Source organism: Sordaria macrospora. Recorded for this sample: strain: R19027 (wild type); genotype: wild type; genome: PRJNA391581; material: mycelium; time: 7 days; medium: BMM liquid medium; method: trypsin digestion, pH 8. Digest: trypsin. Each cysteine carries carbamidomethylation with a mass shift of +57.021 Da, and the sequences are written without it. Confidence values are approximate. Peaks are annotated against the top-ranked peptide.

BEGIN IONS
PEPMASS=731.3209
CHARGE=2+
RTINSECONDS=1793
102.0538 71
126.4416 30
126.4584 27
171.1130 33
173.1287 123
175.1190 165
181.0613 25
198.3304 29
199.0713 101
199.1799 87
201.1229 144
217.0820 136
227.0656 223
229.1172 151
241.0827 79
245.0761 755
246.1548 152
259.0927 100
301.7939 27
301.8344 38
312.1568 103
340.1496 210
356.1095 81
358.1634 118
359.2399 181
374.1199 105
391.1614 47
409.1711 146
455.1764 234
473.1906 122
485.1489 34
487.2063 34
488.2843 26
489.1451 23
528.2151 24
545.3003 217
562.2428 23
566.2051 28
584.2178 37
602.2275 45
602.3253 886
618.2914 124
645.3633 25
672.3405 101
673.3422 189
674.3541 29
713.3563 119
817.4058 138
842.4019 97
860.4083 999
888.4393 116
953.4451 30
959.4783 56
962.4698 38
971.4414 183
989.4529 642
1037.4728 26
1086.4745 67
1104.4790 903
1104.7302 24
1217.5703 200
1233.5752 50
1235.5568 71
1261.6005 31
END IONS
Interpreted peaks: 102.0538: a1; 175.1190: y1; 201.1229: internal-DL-CO; 217.0820: a2; 227.0656: b2-H2O; 229.1172: internal-DL; 241.0827: internal-EE-H2O; 245.0761: b2; 246.1548: y2; 259.0927: internal-EE; 340.1496: b3-H2O; 356.1095: internal-DEE-H2O; 358.1634: b3; 359.2399: y3; 374.1199: internal-DEE; 455.1764: b4-H2O; 473.1906: b4; 487.2063: internal-LDEE; 488.2843: y4; 545.3003: y5; 584.2178: b5-H2O; 602.2275: b5; 602.3253: y6; 713.3563: y7-H2O; 842.4019: y8-H2O; 860.4083: y8; 971.4414: y9-H2O; 989.4529: y9; 1086.4745: y10-H2O; 1104.4790: y10; 1217.5703: y11
Candidate: EDLDEEEGGELAR
Estimated confidence: confident
Other possibilities: none in contention
Modifications: none | Intensity explained: 79% | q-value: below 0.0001 | Protein match: HIT domain-containing protein (SMACR_01091, A0A8S8ZLZ9) | Position in protein: 189-201 | Protein's organism: Sordaria macrospora | Order taken from the database: E1-D2